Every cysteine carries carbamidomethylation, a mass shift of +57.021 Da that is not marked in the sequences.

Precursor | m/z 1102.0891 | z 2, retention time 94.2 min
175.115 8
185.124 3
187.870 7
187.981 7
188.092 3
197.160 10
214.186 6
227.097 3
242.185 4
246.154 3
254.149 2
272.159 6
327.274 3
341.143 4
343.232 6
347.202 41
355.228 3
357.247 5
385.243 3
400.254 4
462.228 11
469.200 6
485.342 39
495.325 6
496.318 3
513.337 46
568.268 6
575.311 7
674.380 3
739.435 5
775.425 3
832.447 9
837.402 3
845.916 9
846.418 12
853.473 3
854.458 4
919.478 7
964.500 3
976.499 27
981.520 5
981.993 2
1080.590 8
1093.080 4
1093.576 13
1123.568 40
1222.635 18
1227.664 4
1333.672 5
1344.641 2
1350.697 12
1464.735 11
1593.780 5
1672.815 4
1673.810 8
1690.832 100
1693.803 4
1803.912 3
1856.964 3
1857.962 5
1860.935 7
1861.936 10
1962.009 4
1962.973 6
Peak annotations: y16 1690.832, b5 513.337, y3 347.202, y11 1123.568, a5 485.342, y10 976.499, y12 1222.635, parent-NH3²⁺ 1093.576, y16²⁺ M+1 846.418, y13 1350.697, y14 1464.735, y4 462.228, y18 M+1 1861.936, y8 832.447, y16²⁺ 845.916, y16-NH3 1673.810, b10 1080.590, y5 575.311, y18 1860.935, y9 919.478, b5-H2O 495.325, ITG internal 272.159, PENQV internal 568.268, b3 343.232, PENQ internal 469.200, b7 739.435, y15 1593.780, b18 M+1 1857.962, y13-NH3 1333.672, parent-H2O²⁺ 1093.080, b11 1227.664, y16-H2O 1672.815, b2 242.185, PEN internal 341.143, b4 400.254, y16-NH3²⁺ 837.402, ITGL internal 385.243, y6 674.380, y17 1803.912, y7 775.425, b18 1856.964, b8 853.473, b9-NH3 964.500, y2 246.154, ITG-H2O internal 254.149
Plausible peptides:
  KITGLPENQVFGSGTVLDTAR - near certain, 99%
Modified residues: none
Chemical formula: C96H159N27O32
Mass error: -0.4 ppm
Share of listed intensity explained: 86%
Backbone bonds with an ion: 18 of 20
Neutral mass: 2202.164 Da

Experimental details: Conditions of this sample: organism: Homo sapiens; material: dental calculus (archaeological). Enzymatic digestion was performed using trypsin. The peptide ions were fragmented by HCD; the mass spectrometer was Q Exactive Plus.